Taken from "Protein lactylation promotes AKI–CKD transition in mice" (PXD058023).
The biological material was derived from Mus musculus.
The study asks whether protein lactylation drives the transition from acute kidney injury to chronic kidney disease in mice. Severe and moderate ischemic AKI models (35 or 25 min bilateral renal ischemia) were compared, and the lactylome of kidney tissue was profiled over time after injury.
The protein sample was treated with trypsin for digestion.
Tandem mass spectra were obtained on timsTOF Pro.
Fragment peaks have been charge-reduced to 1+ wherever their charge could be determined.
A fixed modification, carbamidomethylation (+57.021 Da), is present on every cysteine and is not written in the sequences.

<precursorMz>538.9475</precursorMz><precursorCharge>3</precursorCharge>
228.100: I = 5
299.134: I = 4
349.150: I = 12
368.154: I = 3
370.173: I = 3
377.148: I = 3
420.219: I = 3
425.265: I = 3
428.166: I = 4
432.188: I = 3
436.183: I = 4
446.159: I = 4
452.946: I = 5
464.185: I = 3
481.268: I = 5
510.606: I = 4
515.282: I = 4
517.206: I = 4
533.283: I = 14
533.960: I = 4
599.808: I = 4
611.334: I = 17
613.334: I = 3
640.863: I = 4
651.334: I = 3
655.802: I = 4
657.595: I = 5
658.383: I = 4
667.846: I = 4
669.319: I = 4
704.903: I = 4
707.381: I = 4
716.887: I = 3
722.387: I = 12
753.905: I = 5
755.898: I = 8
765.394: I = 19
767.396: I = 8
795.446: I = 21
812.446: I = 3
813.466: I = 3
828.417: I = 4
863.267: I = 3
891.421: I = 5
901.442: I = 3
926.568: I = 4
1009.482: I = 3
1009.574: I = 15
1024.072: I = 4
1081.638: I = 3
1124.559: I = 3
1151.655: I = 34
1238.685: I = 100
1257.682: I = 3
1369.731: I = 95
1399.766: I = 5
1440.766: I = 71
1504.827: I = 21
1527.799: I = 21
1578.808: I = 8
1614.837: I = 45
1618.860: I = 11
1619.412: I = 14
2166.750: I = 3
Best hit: SSAMSAAK[+86.0368]AIADHIR, 90%
Mods: hydroxyisobutyrylation on K8
Share of listed intensity explained: 64%
Backbone bonds with an ion: 10 of 14
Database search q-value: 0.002
Precursor neutral mass: 1613.821 Da
Peptide ends: one end was not made by the enzyme
Residues the ladder does not order: A11-D12, H13-R15
Fragment ions:
* 228.100 = b3-H2O
* 377.148 = b4
* 425.265 = y3
* 464.185 = b5
* 517.206 = b6-H2O
* 611.334 = y5
* 655.802 = b13-NH3++
* 707.381 = y6-NH3
* 755.898 = y14-NH3++
* 795.446 = y7
* 891.421 = b9
* 1009.574 = y8
* 1151.655 = y10
* 1238.685 = y11
* 1369.731 = y12
* 1440.766 = y13
* 1527.799 = y14
* 1614.837 = p